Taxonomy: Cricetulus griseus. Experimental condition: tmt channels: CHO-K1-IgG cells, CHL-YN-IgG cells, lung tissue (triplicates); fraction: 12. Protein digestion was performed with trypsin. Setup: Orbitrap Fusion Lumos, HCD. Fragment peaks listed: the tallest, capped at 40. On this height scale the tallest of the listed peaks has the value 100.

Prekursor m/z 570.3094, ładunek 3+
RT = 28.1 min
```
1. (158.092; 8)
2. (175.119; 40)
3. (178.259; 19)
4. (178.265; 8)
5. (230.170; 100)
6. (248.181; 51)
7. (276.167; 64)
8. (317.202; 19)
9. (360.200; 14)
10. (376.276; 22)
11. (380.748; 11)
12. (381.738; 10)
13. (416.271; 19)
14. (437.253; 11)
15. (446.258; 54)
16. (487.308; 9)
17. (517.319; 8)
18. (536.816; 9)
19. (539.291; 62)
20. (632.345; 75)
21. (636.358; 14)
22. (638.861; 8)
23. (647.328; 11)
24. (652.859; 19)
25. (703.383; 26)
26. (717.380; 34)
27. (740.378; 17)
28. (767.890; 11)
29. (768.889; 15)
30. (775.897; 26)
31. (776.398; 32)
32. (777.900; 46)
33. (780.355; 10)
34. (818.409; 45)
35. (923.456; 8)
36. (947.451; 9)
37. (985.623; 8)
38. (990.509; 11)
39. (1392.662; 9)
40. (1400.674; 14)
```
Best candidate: [TMT6plex]-SVTDADEK[TMT6plex]ETR
Match confidence: 0.99
Modifications: a TMT 6/10/11-plex tag on the N-terminus and a TMT 6/10/11-plex tag on K8
Calculated mass: 1707.9045 Da
Precursor error: +1.1 ppm
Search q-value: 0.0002
Precursor neutral mass: 1707.906 Da
Stretches of unproven order: none
Labelled peaks:
ion	m/z
y1-NH3	158.09
y1	175.12
cleaved tag	230.17
y2	276.17
b1	317.20
y4++	381.74
b2	416.27
y5-H2O++	437.25
y5++	446.26
EK[TMT6plex] internal	487.31
b3	517.32
y7++	539.29
b4	632.35
y9++	647.33
b8++	652.86
b5	703.38
b9++	717.38
b6	818.41
b7	947.45